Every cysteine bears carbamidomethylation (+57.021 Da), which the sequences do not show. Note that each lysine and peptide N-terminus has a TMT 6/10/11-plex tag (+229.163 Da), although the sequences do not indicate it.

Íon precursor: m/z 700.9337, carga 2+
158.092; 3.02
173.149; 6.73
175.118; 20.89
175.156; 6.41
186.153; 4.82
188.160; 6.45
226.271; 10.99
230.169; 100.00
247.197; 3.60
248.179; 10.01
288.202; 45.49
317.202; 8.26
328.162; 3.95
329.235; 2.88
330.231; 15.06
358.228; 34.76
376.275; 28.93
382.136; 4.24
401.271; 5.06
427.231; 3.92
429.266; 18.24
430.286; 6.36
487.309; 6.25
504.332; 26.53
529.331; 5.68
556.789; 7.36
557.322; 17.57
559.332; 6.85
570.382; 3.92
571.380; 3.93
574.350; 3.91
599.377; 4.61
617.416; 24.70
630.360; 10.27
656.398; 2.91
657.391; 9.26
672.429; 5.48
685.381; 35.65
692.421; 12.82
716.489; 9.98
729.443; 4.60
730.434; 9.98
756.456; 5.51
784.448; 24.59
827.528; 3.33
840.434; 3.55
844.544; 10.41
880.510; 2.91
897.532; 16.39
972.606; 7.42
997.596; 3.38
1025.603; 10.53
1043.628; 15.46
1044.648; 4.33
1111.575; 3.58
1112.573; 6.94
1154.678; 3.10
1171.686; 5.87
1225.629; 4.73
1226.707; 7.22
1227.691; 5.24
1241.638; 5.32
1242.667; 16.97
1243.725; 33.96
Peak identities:
mz,ion
376.275,y1 +K
504.332,y2 +Q
617.416,y3 +I
716.489,y4 +V
844.544,y5 +Q
972.606,y6 +Q
358.228,b1 +Q
429.266,b2 +A
557.322,b3 +Q
685.381,b4 +Q
784.448,b5 +V
897.532,b6 +I
487.309,y2-NH3
880.510,b6-NH3
330.231,a1
401.271,a2
529.331,a3
756.456,a5
692.421,precursor-NH3++
328.162,internal AQQ
427.231,internal AQQV
230.169,whole tag
Top hit: QAQQVIQK, 99%
Modifications: only the fixed ones
Elemental formula: C56[13C]8H111N15[15N]2O17
Precursor error: -1.7 ppm
Bond coverage: 7 of 7
Precursor neutral mass: 1399.853 Da
Residues whose order the peaks leave open: none

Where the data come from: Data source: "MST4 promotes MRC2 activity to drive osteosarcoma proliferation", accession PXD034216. The analysed material came from Homo sapiens. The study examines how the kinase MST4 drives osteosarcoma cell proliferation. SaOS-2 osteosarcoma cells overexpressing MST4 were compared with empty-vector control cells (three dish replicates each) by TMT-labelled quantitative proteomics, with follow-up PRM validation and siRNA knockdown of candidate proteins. Sample details: strain: SaOS-2; material: osteosarcoma cells; tmt mix: MST4 overexpression and empty vector control, three replicates each. Proteolysis: trypsin. Data were collected with HCD fragmentation on Orbitrap Fusion.